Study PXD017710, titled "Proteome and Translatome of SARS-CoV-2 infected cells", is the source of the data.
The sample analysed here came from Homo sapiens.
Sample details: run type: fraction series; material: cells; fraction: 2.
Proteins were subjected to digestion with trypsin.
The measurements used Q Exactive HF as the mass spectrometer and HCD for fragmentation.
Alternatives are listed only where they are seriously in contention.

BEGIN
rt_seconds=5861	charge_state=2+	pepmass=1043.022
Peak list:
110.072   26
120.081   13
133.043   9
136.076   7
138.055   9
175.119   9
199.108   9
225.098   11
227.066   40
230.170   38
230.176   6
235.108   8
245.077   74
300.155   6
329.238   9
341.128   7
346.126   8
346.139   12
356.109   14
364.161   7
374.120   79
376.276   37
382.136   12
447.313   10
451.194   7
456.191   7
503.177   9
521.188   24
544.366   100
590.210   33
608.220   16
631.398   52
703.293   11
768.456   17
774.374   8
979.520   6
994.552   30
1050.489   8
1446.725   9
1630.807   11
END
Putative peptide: [Acetyl]-SDEFSLADALPEHSPAK[TMT6plex] (99%)
PTMs: acetylation on the N-terminus and a TMT 6/10/11-plex tag on K17 | Chemical formula: C89[13C]4H142N21[15N]O32 | Calculated mass: 2084.0265 Da | Share of listed intensity explained: 83% | Bonds covered: 10 of 16 | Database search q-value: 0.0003 | Source protein: MAPK-interacting and spindle-stabilizing protein-like (MAPK1IP1L, Q8NDC0) | Protein positions: 2-18 | Species: Homo sapiens | Neutral mass: 2084.029 Da | Residues whose order the peaks leave open: S1-D2, L6-L10, P11-E12
What each peak is:
y(1)	376.276
y(2)	447.313
y(3)	544.366
y(4)	631.398
y(5)	768.456
y(7)	994.552
b(2)	245.077
b(3)	374.120
b(4)	521.188
b(5)	608.220
b(2)-H2O	227.066
b(3)-H2O	356.109
b(4)-H2O	503.177
b(5)-H2O	590.210
b(6)-H2O	703.293
a(3)	346.126
internal-HS	225.098
internal-FS	235.108
internal-LAD	300.155
internal-PEH	364.161
internal-PEHS	451.194
imm H	110.072
imm F	120.081
whole tag	230.170